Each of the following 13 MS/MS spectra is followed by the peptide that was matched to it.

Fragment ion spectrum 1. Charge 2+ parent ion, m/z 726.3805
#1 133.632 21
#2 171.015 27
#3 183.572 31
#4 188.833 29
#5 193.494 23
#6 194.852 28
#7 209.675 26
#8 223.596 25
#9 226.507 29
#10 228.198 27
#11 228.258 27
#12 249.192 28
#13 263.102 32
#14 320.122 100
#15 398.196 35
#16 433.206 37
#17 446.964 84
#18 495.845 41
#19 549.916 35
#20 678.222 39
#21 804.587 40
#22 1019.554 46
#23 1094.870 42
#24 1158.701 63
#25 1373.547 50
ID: DFGLISVPDVSFR, fairly high, 90%
Matched intensity: 22% | Residues the ladder does not order: D1-F2, I5-R13
Ion assignments:
#1 133.632 21 (n/a)
#2 171.015 27 (n/a)
#3 183.572 31 (n/a)
#4 188.833 29 (n/a)
#5 193.494 23 (n/a)
#6 194.852 28 (n/a)
#7 209.675 26 (n/a)
#8 223.596 25 (n/a)
#9 226.507 29 (n/a)
#10 228.198 27 (n/a)
#11 228.258 27 (n/a)
#12 249.192 28 (n/a)
#13 263.102 32 (b(2))
#14 320.122 100 (b(3))
#15 398.196 35 (n/a)
#16 433.206 37 (b(4))
#17 446.964 84 (n/a)
#18 495.845 41 (n/a)
#19 549.916 35 (n/a)
#20 678.222 39 (n/a)
#21 804.587 40 (n/a)
#22 1019.554 46 (y(9))
#23 1094.870 42 (n/a)
#24 1158.701 63 (n/a)
#25 1373.547 50 (n/a)

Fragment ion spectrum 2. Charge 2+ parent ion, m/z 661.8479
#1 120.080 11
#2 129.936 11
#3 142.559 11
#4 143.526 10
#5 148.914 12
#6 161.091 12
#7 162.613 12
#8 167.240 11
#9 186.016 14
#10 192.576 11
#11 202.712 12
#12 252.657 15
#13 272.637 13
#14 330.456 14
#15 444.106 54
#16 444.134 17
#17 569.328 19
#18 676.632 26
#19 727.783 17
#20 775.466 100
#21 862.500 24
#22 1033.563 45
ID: TSTGNSLSIVTSR, fairly high, 90%
Matched intensity: 38% | Residues the ladder does not order: T1-T3, G4-N5, L7-R13
Ion assignments:
#1 120.080 11 (n/a)
#2 129.936 11 (n/a)
#3 142.559 11 (n/a)
#4 143.526 10 (n/a)
#5 148.914 12 (n/a)
#6 161.091 12 (a(2))
#7 162.613 12 (n/a)
#8 167.240 11 (n/a)
#9 186.016 14 (n/a)
#10 192.576 11 (n/a)
#11 202.712 12 (n/a)
#12 252.657 15 (n/a)
#13 272.637 13 (n/a)
#14 330.456 14 (n/a)
#15 444.106 54 (n/a)
#16 444.134 17 (n/a)
#17 569.328 19 (n/a)
#18 676.632 26 (n/a)
#19 727.783 17 (n/a)
#20 775.466 100 (y(7))
#21 862.500 24 (y(8))
#22 1033.563 45 (y(10))

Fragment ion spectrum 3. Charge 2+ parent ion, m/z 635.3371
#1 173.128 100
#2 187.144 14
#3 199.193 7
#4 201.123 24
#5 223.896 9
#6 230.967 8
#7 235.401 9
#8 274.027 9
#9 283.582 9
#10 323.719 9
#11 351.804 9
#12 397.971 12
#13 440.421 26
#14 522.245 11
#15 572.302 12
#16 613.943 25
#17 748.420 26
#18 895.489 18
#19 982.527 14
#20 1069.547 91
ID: SISSFLNLSSSK, fairly high, 90%
Matched intensity: 62% | Residues the ladder does not order: S1-I2, L6-K12
Ion assignments:
#1 173.128 100 (a(2))
#2 187.144 14 (n/a)
#3 199.193 7 (n/a)
#4 201.123 24 (b(2))
#5 223.896 9 (n/a)
#6 230.967 8 (n/a)
#7 235.401 9 (n/a)
#8 274.027 9 (n/a)
#9 283.582 9 (n/a)
#10 323.719 9 (n/a)
#11 351.804 9 (n/a)
#12 397.971 12 (n/a)
#13 440.421 26 (n/a)
#14 522.245 11 (n/a)
#15 572.302 12 (n/a)
#16 613.943 25 (n/a)
#17 748.420 26 (y(7))
#18 895.489 18 (y(8))
#19 982.527 14 (y(9))
#20 1069.547 91 (y(10))

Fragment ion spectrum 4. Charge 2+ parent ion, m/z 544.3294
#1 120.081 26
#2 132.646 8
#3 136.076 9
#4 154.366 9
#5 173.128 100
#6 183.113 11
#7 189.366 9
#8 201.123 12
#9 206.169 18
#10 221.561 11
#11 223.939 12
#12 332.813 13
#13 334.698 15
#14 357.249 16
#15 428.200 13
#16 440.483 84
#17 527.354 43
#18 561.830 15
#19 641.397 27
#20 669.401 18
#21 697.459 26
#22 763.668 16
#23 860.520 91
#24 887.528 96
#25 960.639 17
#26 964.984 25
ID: TVFVGNLPLK, fairly high, 90%
Matched intensity: 39% | Residues the ladder does not order: T1-V2, F3-V4, G5-L7, P8-K10
Ion assignments:
#1 120.081 26 (immonium F)
#2 132.646 8 (n/a)
#3 136.076 9 (n/a)
#4 154.366 9 (n/a)
#5 173.128 100 (a(2))
#6 183.113 11 (b(2)-18)
#7 189.366 9 (n/a)
#8 201.123 12 (b(2))
#9 206.169 18 (n/a)
#10 221.561 11 (n/a)
#11 223.939 12 (n/a)
#12 332.813 13 (n/a)
#13 334.698 15 (n/a)
#14 357.249 16 (y(3))
#15 428.200 13 (n/a)
#16 440.483 84 (n/a)
#17 527.354 43 (n/a)
#18 561.830 15 (n/a)
#19 641.397 27 (y(6))
#20 669.401 18 (n/a)
#21 697.459 26 (n/a)
#22 763.668 16 (n/a)
#23 860.520 91 (n/a)
#24 887.528 96 (y(8))
#25 960.639 17 (n/a)
#26 964.984 25 (n/a)

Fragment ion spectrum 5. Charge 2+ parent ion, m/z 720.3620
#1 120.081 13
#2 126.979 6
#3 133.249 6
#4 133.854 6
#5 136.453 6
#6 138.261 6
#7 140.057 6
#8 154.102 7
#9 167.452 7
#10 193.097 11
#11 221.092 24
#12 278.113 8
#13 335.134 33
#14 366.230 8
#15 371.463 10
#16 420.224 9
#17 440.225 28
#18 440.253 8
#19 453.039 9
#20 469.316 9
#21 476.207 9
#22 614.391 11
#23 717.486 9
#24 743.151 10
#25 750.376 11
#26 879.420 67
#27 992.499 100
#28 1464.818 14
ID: GYNIIEDLYSPR, fairly high, 90%
Matched intensity: 56% | Residues the ladder does not order: G1-Y2, D7-R12
Ion assignments:
#1 120.081 13 (n/a)
#2 126.979 6 (n/a)
#3 133.249 6 (n/a)
#4 133.854 6 (n/a)
#5 136.453 6 (n/a)
#6 138.261 6 (n/a)
#7 140.057 6 (n/a)
#8 154.102 7 (n/a)
#9 167.452 7 (n/a)
#10 193.097 11 (a(2))
#11 221.092 24 (b(2))
#12 278.113 8 (internal YN)
#13 335.134 33 (b(3))
#14 366.230 8 (n/a)
#15 371.463 10 (n/a)
#16 420.224 9 (n/a)
#17 440.225 28 (n/a)
#18 440.253 8 (n/a)
#19 453.039 9 (n/a)
#20 469.316 9 (n/a)
#21 476.207 9 (n/a)
#22 614.391 11 (n/a)
#23 717.486 9 (n/a)
#24 743.151 10 (n/a)
#25 750.376 11 (y(6))
#26 879.420 67 (y(7))
#27 992.499 100 (y(8))
#28 1464.818 14 (n/a)

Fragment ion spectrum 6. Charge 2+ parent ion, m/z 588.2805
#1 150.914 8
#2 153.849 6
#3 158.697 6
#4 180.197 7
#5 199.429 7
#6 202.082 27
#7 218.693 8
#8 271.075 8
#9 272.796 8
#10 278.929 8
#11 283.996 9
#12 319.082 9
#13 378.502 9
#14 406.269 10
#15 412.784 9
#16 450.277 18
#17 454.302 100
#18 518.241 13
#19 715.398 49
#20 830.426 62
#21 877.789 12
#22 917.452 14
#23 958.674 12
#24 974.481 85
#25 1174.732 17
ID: SNGSDSSSPPIK, fairly high, 90%
Matched intensity: 65% | Residues the ladder does not order: S1-N2, P9-K12
Ion assignments:
#1 150.914 8 (n/a)
#2 153.849 6 (n/a)
#3 158.697 6 (n/a)
#4 180.197 7 (n/a)
#5 199.429 7 (n/a)
#6 202.082 27 (b(2))
#7 218.693 8 (n/a)
#8 271.075 8 (n/a)
#9 272.796 8 (n/a)
#10 278.929 8 (n/a)
#11 283.996 9 (n/a)
#12 319.082 9 (n/a)
#13 378.502 9 (n/a)
#14 406.269 10 (n/a)
#15 412.784 9 (n/a)
#16 450.277 18 (n/a)
#17 454.302 100 (y(4))
#18 518.241 13 (n/a)
#19 715.398 49 (y(7))
#20 830.426 62 (y(8))
#21 877.789 12 (n/a)
#22 917.452 14 (y(9))
#23 958.674 12 (n/a)
#24 974.481 85 (y(10))
#25 1174.732 17 (n/a)

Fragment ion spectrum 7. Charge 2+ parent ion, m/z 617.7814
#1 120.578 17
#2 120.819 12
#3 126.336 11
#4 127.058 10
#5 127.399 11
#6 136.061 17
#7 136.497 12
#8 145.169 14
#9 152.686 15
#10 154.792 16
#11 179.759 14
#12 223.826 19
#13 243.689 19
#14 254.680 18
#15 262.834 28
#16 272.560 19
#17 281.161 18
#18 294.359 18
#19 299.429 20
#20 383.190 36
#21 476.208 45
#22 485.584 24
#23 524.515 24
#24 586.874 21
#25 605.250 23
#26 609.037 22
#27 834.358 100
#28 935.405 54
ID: EGLTTQEGEDR, fairly high, 90%
Matched intensity: 39% | Residues the ladder does not order: E1-L3, T5-Q6, G8-R11
Ion assignments:
#1 120.578 17 (n/a)
#2 120.819 12 (n/a)
#3 126.336 11 (n/a)
#4 127.058 10 (n/a)
#5 127.399 11 (n/a)
#6 136.061 17 (n/a)
#7 136.497 12 (n/a)
#8 145.169 14 (n/a)
#9 152.686 15 (n/a)
#10 154.792 16 (n/a)
#11 179.759 14 (n/a)
#12 223.826 19 (n/a)
#13 243.689 19 (n/a)
#14 254.680 18 (n/a)
#15 262.834 28 (n/a)
#16 272.560 19 (n/a)
#17 281.161 18 (n/a)
#18 294.359 18 (n/a)
#19 299.429 20 (n/a)
#20 383.190 36 (b(4)-18)
#21 476.208 45 (y(4))
#22 485.584 24 (n/a)
#23 524.515 24 (n/a)
#24 586.874 21 (n/a)
#25 605.250 23 (y(5))
#26 609.037 22 (n/a)
#27 834.358 100 (y(7))
#28 935.405 54 (y(8))

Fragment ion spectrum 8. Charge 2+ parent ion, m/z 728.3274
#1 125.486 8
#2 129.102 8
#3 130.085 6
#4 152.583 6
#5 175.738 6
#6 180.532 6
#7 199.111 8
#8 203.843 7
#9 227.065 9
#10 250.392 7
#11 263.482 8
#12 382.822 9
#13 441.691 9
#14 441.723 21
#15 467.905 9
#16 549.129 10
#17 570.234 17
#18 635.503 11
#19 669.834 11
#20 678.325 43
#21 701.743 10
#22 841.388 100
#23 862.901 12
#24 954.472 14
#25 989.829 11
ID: EDEQLYSTDEVK, fairly high, 90%
Matched intensity: 49% | Residues the ladder does not order: E1-Q4, S7-K12
Ion assignments:
#1 125.486 8 (n/a)
#2 129.102 8 (y(1)-18)
#3 130.085 6 (y(1)-17)
#4 152.583 6 (n/a)
#5 175.738 6 (n/a)
#6 180.532 6 (n/a)
#7 199.111 8 (n/a)
#8 203.843 7 (n/a)
#9 227.065 9 (b(2)-18)
#10 250.392 7 (n/a)
#11 263.482 8 (n/a)
#12 382.822 9 (n/a)
#13 441.691 9 (n/a)
#14 441.723 21 (n/a)
#15 467.905 9 (n/a)
#16 549.129 10 (n/a)
#17 570.234 17 (n/a)
#18 635.503 11 (n/a)
#19 669.834 11 (n/a)
#20 678.325 43 (y(6))
#21 701.743 10 (n/a)
#22 841.388 100 (y(7))
#23 862.901 12 (n/a)
#24 954.472 14 (y(8))
#25 989.829 11 (n/a)

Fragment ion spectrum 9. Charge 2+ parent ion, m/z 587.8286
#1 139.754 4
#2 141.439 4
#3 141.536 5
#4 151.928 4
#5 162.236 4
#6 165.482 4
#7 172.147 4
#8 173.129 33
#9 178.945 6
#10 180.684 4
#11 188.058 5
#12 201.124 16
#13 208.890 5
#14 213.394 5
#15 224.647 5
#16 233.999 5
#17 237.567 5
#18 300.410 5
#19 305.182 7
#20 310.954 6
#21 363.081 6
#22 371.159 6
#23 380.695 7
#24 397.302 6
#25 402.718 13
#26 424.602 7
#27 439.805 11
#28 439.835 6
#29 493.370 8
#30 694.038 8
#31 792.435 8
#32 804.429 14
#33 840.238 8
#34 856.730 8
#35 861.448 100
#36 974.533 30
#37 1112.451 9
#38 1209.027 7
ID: SLLGPMGLTSAK, fairly high, 90%
Matched intensity: 53% | Residues the ladder does not order: S1-L2, P5-T9, S10-K12
Ion assignments:
#1 139.754 4 (n/a)
#2 141.439 4 (n/a)
#3 141.536 5 (n/a)
#4 151.928 4 (n/a)
#5 162.236 4 (n/a)
#6 165.482 4 (n/a)
#7 172.147 4 (n/a)
#8 173.129 33 (a(2))
#9 178.945 6 (n/a)
#10 180.684 4 (n/a)
#11 188.058 5 (n/a)
#12 201.124 16 (b(2))
#13 208.890 5 (n/a)
#14 213.394 5 (n/a)
#15 224.647 5 (n/a)
#16 233.999 5 (n/a)
#17 237.567 5 (n/a)
#18 300.410 5 (n/a)
#19 305.182 7 (y(3))
#20 310.954 6 (n/a)
#21 363.081 6 (n/a)
#22 371.159 6 (n/a)
#23 380.695 7 (n/a)
#24 397.302 6 (n/a)
#25 402.718 13 (y(8)(2+))
#26 424.602 7 (n/a)
#27 439.805 11 (n/a)
#28 439.835 6 (n/a)
#29 493.370 8 (n/a)
#30 694.038 8 (n/a)
#31 792.435 8 (n/a)
#32 804.429 14 (y(8))
#33 840.238 8 (n/a)
#34 856.730 8 (n/a)
#35 861.448 100 (y(9))
#36 974.533 30 (y(10))
#37 1112.451 9 (n/a)
#38 1209.027 7 (n/a)

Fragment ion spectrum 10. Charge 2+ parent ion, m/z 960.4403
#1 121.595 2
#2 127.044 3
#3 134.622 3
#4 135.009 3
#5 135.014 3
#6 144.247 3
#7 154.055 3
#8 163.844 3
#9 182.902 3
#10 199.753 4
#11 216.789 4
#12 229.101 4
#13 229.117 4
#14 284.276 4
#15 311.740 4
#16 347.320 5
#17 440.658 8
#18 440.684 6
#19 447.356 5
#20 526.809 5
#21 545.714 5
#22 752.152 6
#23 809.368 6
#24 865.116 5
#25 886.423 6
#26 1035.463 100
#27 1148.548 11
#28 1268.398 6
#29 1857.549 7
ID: IDEEGDLLPEFADAEEK, fairly high, 90%
Matched intensity: 53% | Residues the ladder does not order: I1-D2, E3-L7, P9-E10, F11-K17
Ion assignments:
#1 121.595 2 (n/a)
#2 127.044 3 (n/a)
#3 134.622 3 (n/a)
#4 135.009 3 (n/a)
#5 135.014 3 (n/a)
#6 144.247 3 (n/a)
#7 154.055 3 (n/a)
#8 163.844 3 (n/a)
#9 182.902 3 (n/a)
#10 199.753 4 (n/a)
#11 216.789 4 (n/a)
#12 229.101 4 (n/a)
#13 229.117 4 (b(2))
#14 284.276 4 (n/a)
#15 311.740 4 (n/a)
#16 347.320 5 (n/a)
#17 440.658 8 (n/a)
#18 440.684 6 (n/a)
#19 447.356 5 (n/a)
#20 526.809 5 (n/a)
#21 545.714 5 (n/a)
#22 752.152 6 (n/a)
#23 809.368 6 (y(7))
#24 865.116 5 (n/a)
#25 886.423 6 (n/a)
#26 1035.463 100 (y(9))
#27 1148.548 11 (y(10))
#28 1268.398 6 (n/a)
#29 1857.549 7 (n/a)

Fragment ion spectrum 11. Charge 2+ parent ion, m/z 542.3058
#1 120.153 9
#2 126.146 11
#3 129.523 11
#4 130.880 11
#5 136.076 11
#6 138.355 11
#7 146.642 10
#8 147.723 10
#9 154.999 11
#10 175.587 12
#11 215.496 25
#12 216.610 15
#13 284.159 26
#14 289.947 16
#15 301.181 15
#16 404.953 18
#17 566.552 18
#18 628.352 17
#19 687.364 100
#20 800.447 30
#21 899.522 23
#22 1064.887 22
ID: SPVLSIDQPK, fairly high, 90%
Matched intensity: 41% | Residues the ladder does not order: S1-P2, S5-K10
Ion assignments:
#1 120.153 9 (n/a)
#2 126.146 11 (n/a)
#3 129.523 11 (n/a)
#4 130.880 11 (n/a)
#5 136.076 11 (n/a)
#6 138.355 11 (n/a)
#7 146.642 10 (n/a)
#8 147.723 10 (n/a)
#9 154.999 11 (n/a)
#10 175.587 12 (n/a)
#11 215.496 25 (n/a)
#12 216.610 15 (n/a)
#13 284.159 26 (b(3))
#14 289.947 16 (n/a)
#15 301.181 15 (n/a)
#16 404.953 18 (n/a)
#17 566.552 18 (n/a)
#18 628.352 17 (n/a)
#19 687.364 100 (y(6))
#20 800.447 30 (y(7))
#21 899.522 23 (y(8))
#22 1064.887 22 (n/a)

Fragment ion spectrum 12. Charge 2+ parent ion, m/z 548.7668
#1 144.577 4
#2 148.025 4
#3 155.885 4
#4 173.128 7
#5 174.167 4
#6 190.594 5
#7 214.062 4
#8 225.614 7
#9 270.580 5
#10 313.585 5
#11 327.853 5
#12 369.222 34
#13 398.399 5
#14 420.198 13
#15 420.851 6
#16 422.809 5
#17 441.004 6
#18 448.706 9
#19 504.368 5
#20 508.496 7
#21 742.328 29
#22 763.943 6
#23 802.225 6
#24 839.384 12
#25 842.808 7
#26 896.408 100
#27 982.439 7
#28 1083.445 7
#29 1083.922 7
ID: SLGPDEEPPR, fairly high, 90%
Matched intensity: 63% | Residues the ladder does not order: S1-L2, D5-E7, P8-R10
Ion assignments:
#1 144.577 4 (n/a)
#2 148.025 4 (n/a)
#3 155.885 4 (n/a)
#4 173.128 7 (a(2))
#5 174.167 4 (n/a)
#6 190.594 5 (n/a)
#7 214.062 4 (n/a)
#8 225.614 7 (n/a)
#9 270.580 5 (n/a)
#10 313.585 5 (n/a)
#11 327.853 5 (n/a)
#12 369.222 34 (y(3))
#13 398.399 5 (n/a)
#14 420.198 13 (y(7)(2+))
#15 420.851 6 (n/a)
#16 422.809 5 (n/a)
#17 441.004 6 (n/a)
#18 448.706 9 (y(8)(2+))
#19 504.368 5 (n/a)
#20 508.496 7 (n/a)
#21 742.328 29 (y(6))
#22 763.943 6 (n/a)
#23 802.225 6 (n/a)
#24 839.384 12 (y(7))
#25 842.808 7 (n/a)
#26 896.408 100 (y(8))
#27 982.439 7 (n/a)
#28 1083.445 7 (n/a)
#29 1083.922 7 (n/a)

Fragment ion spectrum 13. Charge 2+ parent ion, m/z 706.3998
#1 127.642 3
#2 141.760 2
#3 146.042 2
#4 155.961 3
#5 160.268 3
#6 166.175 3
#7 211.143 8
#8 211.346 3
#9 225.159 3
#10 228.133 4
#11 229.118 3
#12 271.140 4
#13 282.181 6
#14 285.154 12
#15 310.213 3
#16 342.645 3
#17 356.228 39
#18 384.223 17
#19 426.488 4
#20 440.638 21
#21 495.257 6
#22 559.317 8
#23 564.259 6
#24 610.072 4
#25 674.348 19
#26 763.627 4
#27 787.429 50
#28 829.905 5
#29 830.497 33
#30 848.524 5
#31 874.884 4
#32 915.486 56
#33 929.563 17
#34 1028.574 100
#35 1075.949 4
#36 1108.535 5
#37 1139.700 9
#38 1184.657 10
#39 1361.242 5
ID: GGIGVIQIDEAALR, high, 99%
Matched intensity: 64% | Residues the ladder does not order: G1-I3, E10-R14
Ion assignments:
#1 127.642 3 (n/a)
#2 141.760 2 (n/a)
#3 146.042 2 (n/a)
#4 155.961 3 (n/a)
#5 160.268 3 (n/a)
#6 166.175 3 (n/a)
#7 211.143 8 (n/a)
#8 211.346 3 (n/a)
#9 225.159 3 (n/a)
#10 228.133 4 (b(3))
#11 229.118 3 (internal ID)
#12 271.140 4 (n/a)
#13 282.181 6 (n/a)
#14 285.154 12 (b(4))
#15 310.213 3 (n/a)
#16 342.645 3 (n/a)
#17 356.228 39 (a(5))
#18 384.223 17 (b(5))
#19 426.488 4 (n/a)
#20 440.638 21 (n/a)
#21 495.257 6 (n/a)
#22 559.317 8 (y(5))
#23 564.259 6 (n/a)
#24 610.072 4 (n/a)
#25 674.348 19 (y(6))
#26 763.627 4 (n/a)
#27 787.429 50 (y(7))
#28 829.905 5 (n/a)
#29 830.497 33 (n/a)
#30 848.524 5 (n/a)
#31 874.884 4 (n/a)
#32 915.486 56 (y(8))
#33 929.563 17 (n/a)
#34 1028.574 100 (y(9))
#35 1075.949 4 (n/a)
#36 1108.535 5 (n/a)
#37 1139.700 9 (n/a)
#38 1184.657 10 (y(11))
#39 1361.242 5 (n/a)

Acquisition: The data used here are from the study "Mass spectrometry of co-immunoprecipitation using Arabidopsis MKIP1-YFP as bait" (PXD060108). Sample: Arabidopsis thaliana. Soluble leaf proteins immunoprecipitated with anti-YFP µMACS beads; TCA precipitation, microwave trypsin digestion, optional Phoenix cleanup; nanoAcquity C18 90-min gradient, Q Exactive DDA top12 HCD; MaxQuant. The digesting enzyme was trypsin. These spectra were measured on Q Exactive. Note that fragments of known charge are reported as if singly charged.